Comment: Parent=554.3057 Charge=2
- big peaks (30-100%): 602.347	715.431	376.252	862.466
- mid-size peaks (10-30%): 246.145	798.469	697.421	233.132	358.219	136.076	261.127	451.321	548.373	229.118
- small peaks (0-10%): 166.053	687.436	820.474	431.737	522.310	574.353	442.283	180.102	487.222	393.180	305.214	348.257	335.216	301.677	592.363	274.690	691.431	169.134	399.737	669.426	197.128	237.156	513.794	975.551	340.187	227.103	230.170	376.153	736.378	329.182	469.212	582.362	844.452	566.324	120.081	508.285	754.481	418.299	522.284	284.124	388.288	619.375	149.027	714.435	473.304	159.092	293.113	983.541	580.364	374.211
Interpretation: [+304.2071]-APEIM[+15.9949]LN
Reliability: high
Modifications: a TMTpro tag on the N-terminus and oxidation on M5; Chemical formula: C42[13C]7H83N9[15N]2O15S; Calculated mass: 1106.5966 Da; Precursor mass error: +0.2 ppm; Cleavages seen: 6 of 6; Observed mass: 1106.597 Da; Order not fixed by the main ion series: none
Annotated peaks:
602.347,b3
715.431,b4
376.252,b1
862.466,b5
246.145,y2
798.469,b5-CH4SO
697.421,b4-H2O
233.132,int IM[+15.9949]-CO
261.127,int IM[+15.9949]
229.118,y2-NH3
687.436,a4
522.310,precursor-CH4SO²⁺
574.353,a3
487.222,int PEIM[+15.9949]
393.180,y3
305.214,whole tag
348.257,a1
975.551,b6
340.187,int PEI
227.103,int PE
376.153,y3-NH3
329.182,y3-CH4SO
844.452,b5-H2O
473.304,b2
374.211,int IM[+15.9949]L

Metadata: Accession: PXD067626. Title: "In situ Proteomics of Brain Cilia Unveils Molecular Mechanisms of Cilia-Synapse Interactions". Sample: Mus musculus. The sample: extract: streptavidin-enriched biotinylated proteins; fraction: fraction 5. Proteolytic enzyme: trypsin. Fragmentation technique: HCD.